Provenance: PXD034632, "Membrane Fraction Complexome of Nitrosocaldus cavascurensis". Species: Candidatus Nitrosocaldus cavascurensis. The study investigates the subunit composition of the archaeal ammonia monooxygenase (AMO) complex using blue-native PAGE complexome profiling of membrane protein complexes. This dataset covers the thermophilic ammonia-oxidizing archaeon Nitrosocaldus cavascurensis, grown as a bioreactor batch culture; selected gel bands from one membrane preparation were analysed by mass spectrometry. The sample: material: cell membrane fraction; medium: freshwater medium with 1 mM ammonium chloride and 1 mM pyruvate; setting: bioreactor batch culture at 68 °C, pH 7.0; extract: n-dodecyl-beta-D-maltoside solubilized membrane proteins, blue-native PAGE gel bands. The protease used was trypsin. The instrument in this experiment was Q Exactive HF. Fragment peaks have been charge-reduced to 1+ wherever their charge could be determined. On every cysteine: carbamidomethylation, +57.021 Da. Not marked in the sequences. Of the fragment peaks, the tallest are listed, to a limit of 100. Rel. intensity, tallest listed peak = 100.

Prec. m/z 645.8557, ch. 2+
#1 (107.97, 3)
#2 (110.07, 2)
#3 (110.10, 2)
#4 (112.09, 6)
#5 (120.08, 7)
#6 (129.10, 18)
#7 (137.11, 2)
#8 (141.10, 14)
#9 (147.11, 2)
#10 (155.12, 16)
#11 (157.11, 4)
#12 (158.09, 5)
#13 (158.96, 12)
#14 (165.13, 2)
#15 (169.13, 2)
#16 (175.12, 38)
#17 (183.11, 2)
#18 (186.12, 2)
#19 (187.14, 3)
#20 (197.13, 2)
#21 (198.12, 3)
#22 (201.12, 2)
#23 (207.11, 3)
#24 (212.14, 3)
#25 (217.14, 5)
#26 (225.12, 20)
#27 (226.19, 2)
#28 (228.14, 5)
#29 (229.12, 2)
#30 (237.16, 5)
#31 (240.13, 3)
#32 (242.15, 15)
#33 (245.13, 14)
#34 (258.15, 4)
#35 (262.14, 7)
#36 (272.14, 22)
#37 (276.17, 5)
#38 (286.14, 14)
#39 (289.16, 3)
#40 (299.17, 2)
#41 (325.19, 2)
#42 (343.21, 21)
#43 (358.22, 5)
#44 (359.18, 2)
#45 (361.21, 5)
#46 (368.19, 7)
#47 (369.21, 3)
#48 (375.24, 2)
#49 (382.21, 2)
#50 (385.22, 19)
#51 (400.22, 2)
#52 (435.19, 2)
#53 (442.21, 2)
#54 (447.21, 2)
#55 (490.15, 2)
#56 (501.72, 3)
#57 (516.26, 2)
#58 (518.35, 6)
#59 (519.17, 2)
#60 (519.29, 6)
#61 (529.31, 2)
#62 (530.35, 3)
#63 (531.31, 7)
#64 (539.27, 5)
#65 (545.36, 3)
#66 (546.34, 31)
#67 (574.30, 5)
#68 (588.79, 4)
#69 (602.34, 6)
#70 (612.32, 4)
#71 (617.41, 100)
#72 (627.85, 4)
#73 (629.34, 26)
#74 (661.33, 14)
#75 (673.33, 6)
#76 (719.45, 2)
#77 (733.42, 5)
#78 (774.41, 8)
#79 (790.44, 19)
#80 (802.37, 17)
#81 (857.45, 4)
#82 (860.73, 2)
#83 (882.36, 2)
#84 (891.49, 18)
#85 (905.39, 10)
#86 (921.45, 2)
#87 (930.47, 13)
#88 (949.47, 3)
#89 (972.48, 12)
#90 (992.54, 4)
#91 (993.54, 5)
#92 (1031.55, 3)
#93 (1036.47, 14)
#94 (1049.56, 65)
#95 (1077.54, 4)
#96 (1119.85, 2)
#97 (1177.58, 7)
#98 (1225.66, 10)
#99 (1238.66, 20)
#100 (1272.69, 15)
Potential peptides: {"[+26.0157]-SKGTTGITGSLSR": 0.45}
Peak identities:
- 112.09: imm R-NH3
- 157.11: y1-H2O
- 158.09: y1-NH3
- 175.12: y1
- 225.12: b2-NH3
- 240.13: internal-GSL-H2O
- 242.15: b2
- 258.15: internal-GSL
- 299.17: b3
- 375.24: y3
- 382.21: b4-H2O
- 400.22: b4
- 519.29: y5
- 733.42: y7
- 790.44: y8
- 891.49: y9
- 992.54: y10
- 993.54: y10 13C
- 1031.55: y11-H2O
- 1049.56: y11